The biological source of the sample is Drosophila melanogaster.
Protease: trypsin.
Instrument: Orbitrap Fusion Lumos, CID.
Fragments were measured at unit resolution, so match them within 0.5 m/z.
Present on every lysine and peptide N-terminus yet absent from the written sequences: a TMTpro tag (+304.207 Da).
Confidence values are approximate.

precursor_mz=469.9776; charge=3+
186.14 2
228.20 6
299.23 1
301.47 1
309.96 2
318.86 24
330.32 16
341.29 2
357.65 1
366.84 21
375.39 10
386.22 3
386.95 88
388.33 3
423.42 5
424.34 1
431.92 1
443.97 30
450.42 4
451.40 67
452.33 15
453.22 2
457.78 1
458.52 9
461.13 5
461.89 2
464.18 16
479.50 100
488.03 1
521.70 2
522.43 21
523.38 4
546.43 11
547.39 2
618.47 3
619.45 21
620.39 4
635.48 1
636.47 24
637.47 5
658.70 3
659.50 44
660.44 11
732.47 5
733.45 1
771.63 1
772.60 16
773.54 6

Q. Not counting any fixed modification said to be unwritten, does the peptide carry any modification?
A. Negative.

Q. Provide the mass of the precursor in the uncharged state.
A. 1406.911 Da, i.e. (m/z − 1.00728) × 3.

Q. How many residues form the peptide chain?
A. 8 residues in total.

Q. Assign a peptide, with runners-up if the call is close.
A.
#1 AVALLNAK | 0.98

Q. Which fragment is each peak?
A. 318.86 = y(3)++, 330.32 = b(4)++, 375.39 = y(4)++, 386.95 = b(5)++, 443.97 = b(6)++, 451.40 = y(1)+, 452.33 = y(1)+ isotope, 464.18 = precursor-H2O+++, 479.50 = b(7)++, 522.43 = y(2)+, 523.38 = y(2)+ isotope, 546.43 = b(3)+, 547.39 = b(3)+ isotope, 618.47 = y(3)-H2O+, 619.45 = y(3)-NH3+, 620.39 = y(3)-NH3+ isotope, 636.47 = y(3)+, 637.47 = y(3)+ isotope, 659.50 = b(4)+, 660.44 = b(4)+ isotope, 732.47 = y(4)-NH3+, 733.45 = y(4)-NH3+ isotope, 772.60 = b(5)+, 773.54 = b(5)+ isotope

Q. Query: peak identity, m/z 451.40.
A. The ion y(1)+ gives the peak at m/z 451.40; it corresponds to the last residue (K), charge 1+.

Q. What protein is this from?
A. IP17216p (RpL23a, A1A6X4), residues 128 to 135.

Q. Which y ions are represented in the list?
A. y1, y2, y3 and y4.